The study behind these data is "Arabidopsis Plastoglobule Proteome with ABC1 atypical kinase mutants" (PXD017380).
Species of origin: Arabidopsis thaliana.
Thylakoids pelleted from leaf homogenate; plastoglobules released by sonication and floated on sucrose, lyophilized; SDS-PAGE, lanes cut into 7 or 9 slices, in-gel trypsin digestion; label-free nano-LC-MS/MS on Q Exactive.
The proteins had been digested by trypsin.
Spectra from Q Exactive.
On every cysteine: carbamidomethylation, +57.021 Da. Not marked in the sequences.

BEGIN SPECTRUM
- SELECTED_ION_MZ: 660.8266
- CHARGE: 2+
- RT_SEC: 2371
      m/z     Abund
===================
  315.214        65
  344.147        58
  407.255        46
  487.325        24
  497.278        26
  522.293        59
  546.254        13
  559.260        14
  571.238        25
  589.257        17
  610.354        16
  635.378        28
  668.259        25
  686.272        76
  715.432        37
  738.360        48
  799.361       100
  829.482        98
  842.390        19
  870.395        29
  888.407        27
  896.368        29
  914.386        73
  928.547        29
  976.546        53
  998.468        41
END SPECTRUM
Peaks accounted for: 522.293 is y4; 635.378 is y5 +I; 888.407 is y7 +D(al)N; 686.272 is b6; 799.361 is b7 +I; 914.386 is b8 +D; 870.395 is y7-H2O; 559.260 is y9-NH3²⁺; 668.259 is b6-H2O; 896.368 is b8-H2O
Rank 1: SVFVDNIDFLK plus an aluminium ion in place of three protons (+23.958 Da), site not determined
Conf.: weak
Observed mass: 1319.639 Da